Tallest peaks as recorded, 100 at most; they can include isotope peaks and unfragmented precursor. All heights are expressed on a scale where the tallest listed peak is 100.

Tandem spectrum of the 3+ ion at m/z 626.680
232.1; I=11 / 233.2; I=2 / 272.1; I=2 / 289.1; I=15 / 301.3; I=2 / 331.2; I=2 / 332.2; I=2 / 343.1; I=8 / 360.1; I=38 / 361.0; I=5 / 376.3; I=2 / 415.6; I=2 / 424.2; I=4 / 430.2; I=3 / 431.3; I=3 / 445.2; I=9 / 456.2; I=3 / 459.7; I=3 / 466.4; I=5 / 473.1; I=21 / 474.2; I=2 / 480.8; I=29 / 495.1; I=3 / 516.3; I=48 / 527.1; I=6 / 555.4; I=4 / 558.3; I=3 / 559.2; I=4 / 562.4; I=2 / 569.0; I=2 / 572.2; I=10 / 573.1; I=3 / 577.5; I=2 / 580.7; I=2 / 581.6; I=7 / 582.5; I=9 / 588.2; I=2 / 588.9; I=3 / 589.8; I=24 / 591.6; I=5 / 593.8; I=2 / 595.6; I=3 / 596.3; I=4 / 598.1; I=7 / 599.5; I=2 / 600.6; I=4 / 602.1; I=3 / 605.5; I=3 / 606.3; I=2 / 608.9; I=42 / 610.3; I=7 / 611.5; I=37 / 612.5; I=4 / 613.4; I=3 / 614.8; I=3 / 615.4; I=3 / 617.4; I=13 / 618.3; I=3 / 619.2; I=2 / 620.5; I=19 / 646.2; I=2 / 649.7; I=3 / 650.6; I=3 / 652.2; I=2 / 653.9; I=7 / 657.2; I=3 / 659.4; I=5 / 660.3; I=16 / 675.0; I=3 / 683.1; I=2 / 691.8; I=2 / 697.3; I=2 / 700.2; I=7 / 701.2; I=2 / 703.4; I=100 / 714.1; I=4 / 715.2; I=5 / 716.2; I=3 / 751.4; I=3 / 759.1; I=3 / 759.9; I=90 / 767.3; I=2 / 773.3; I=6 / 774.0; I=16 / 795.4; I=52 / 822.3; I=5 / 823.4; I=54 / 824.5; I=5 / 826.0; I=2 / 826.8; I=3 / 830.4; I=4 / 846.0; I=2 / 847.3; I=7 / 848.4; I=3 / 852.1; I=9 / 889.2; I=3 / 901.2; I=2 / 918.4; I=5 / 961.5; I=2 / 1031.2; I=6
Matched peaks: 289.1 -> y2 | 360.1 -> y3 | 473.1 -> y4 | 572.2 -> y5 | 918.4 -> y8 | 459.7 -> y8^2 | 445.2 -> b6^2 | 480.8 -> b7^2 | 516.3 -> b8^2 | 589.8 -> b9^2 | 759.9 -> b12^2 | 795.4 -> b13^2 | 343.1 -> y3-NH3 | 703.4 -> b5 or b11^2 | 620.5 -> precursor-H2O^3 | 361.0 -> y3 M+1 | 474.2 -> y4 M+1 | 573.1 -> y5 M+1
Putative peptide: [TMT6plex]-VATMAWAAFQVLANR, 0.99
Modifications: a TMT 6/10/11-plex tag on the N-terminus | Monoisotopic mass: 1877.0185 Da | Explained intensity: 52% | Bonds covered: 8 of 14 | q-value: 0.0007 | Protein match: HECT domain E3 ubiquitin protein ligase 4 (Hectd4, E9Q2E4) | Location: 1742-1756 | Species: Mus musculus | Measured neutral mass: 1877.018 Da | Residues whose order the peaks leave open: V1-W6, N14-R15

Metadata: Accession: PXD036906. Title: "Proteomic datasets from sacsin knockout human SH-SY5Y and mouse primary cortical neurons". organism=Mus musculus. The peptides result from digestion with trypsin. The peptide ions were fragmented by CID. Fragments were measured at unit resolution, so match them within 0.5 m/z.